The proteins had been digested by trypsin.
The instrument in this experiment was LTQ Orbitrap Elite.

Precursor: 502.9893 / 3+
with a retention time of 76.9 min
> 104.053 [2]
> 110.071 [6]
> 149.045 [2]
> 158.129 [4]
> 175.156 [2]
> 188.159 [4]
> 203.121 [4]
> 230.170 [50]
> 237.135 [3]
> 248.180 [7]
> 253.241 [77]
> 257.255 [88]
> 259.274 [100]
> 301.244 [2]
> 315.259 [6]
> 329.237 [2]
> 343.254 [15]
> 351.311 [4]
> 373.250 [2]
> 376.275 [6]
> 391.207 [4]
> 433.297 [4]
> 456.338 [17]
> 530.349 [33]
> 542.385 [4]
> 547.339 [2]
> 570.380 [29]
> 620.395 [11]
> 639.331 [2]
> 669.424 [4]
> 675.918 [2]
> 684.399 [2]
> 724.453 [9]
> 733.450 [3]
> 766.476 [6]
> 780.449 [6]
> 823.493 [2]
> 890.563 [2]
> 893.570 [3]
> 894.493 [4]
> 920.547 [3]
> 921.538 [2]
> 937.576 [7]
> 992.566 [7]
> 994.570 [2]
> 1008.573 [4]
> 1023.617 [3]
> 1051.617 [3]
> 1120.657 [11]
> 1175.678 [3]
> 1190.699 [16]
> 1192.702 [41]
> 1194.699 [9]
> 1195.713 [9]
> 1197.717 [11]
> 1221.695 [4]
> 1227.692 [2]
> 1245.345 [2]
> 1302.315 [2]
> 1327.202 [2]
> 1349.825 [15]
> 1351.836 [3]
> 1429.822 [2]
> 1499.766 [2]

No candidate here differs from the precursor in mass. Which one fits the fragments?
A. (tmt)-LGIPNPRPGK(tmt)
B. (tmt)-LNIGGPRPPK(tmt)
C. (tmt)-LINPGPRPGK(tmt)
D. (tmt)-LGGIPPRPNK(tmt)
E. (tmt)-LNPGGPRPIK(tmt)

(tmt)-LINPGPRPGK(tmt), choice C.

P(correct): 0.99
Matched peaks: 230.170 -> tag ion; 315.259 -> a1; 343.254 -> b1; 376.275 -> y1; 433.297 -> y2; 456.338 -> b2; 530.349 -> y3; 542.385 -> a3; 570.380 -> b3; 669.424 -> y4-NH3; 724.453 -> b5; 766.476 -> y5-NH3; 823.493 -> y6-NH3; 920.547 -> y7-NH3; 937.576 -> y7; 1051.617 -> y8